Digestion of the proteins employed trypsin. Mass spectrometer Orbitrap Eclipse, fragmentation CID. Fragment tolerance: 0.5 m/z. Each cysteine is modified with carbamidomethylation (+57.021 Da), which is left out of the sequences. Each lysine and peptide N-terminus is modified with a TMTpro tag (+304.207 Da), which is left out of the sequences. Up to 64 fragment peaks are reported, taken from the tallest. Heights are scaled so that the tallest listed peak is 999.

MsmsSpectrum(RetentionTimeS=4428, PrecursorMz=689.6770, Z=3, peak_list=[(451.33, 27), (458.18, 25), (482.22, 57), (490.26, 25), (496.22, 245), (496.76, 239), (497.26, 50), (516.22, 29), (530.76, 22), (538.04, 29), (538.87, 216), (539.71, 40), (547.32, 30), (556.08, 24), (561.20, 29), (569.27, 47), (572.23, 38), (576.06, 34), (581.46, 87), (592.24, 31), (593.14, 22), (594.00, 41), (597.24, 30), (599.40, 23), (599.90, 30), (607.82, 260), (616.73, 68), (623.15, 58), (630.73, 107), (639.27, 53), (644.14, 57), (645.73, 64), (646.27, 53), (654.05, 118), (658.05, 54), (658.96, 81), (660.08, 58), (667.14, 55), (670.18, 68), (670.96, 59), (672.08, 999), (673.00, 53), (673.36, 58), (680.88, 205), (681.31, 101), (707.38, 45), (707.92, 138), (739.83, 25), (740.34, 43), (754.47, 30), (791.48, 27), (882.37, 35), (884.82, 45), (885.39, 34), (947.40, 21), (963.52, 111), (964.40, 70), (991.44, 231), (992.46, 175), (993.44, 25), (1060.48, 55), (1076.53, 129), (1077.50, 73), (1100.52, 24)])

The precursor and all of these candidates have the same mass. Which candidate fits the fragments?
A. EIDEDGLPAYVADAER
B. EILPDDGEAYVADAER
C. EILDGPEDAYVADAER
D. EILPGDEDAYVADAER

A
Number of matched b and y ions: 11 for A, 4 for B, 5 for C and 5 for D.

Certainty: 0.99
Assignments: 490.26: y4, 496.22: y9(2+), 538.87: b7(2+), 547.32: b2, 561.20: y5, 581.46: y11(2+), 791.48: b4, 963.52: b6, 964.40: b6 iso1, 991.44: y9, 992.46: y9 iso1, 1076.53: b7, 1077.50: b7 iso1